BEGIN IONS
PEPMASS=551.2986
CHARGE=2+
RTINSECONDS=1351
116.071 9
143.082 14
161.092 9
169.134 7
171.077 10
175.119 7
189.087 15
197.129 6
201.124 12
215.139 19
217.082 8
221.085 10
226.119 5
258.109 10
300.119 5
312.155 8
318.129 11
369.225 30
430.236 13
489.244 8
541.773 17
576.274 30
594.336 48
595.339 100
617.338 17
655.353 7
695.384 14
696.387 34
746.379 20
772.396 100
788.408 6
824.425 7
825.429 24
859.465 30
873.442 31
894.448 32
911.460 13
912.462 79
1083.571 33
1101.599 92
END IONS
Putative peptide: EIIEAEKNR
Probability correct: 0.90
Molecular formula: C46H80N14O17; Monoisotopic mass: 1100.5826 Da; Measured neutral mass: 1100.583 Da
Fragment matches: y1 175.119; a2 215.139; y7²⁺ 430.236; y5 617.338; y6 746.379; y7 859.465; precursor 1101.599
Probable second peptide in the scan: STSETPQPPR, charge 2, m/z 550.27; its peaks: b2 189.087; y3 369.225; y5 594.336; y6 695.384; y7 824.425; y8 911.460

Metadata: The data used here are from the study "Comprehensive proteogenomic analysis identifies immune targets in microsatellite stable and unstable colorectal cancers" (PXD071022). The sample was prepared from Homo sapiens. Sample details: material: primary tumor tissue (colon); clinical group: colorectal adenocarcinoma; extract: HLA class I peptides (W6/32 immunoprecipitation). No protease digestion was performed before the peptides were measured. Instrument: Orbitrap Ascend.